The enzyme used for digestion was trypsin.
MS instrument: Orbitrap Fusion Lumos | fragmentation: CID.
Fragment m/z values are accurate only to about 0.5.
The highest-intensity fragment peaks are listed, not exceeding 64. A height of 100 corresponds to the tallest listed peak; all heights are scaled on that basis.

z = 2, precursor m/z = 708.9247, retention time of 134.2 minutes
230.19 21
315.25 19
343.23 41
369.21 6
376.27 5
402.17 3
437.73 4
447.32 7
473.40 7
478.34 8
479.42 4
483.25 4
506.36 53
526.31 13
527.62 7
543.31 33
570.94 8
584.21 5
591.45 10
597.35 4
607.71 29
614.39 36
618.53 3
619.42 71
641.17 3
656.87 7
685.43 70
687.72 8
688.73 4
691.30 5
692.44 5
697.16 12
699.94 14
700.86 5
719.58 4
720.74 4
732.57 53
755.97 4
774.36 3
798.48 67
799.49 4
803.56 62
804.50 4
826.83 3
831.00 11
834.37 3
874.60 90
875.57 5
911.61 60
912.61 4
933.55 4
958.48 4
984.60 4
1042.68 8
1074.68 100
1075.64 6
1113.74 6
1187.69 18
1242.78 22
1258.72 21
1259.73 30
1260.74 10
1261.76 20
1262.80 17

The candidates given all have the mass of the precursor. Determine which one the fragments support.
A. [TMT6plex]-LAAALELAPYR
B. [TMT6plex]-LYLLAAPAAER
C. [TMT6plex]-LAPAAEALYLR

Answer B: [TMT6plex]-LYLLAAPAAER. Match counts for b and y ions: 7 for A, 15 for B and 3 for C.

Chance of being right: 0.99
Fragment matches: y5 at 543.31, y6 at 614.39, y7 at 685.43, y8 at 798.48, y9 at 911.61, y10 at 1074.68, b2 at 506.36, b3 at 619.42, b4 at 732.57, b5 at 803.56, b6 at 874.60, b8 at 1042.68, b9 at 1113.74, b10 at 1242.78, y5-NH3 at 526.31, y6-NH3 at 597.35, y9-H2O++ at 447.32, a1 at 315.25, a2 at 478.34, a3 at 591.45, b1 or y7++ at 343.23, precursor-H2O++ at 699.94, y8 M+1 at 799.49, b5 M+1 at 804.50, b6 M+1 at 875.57, y9 M+1 at 912.61, y10 M+1 at 1075.64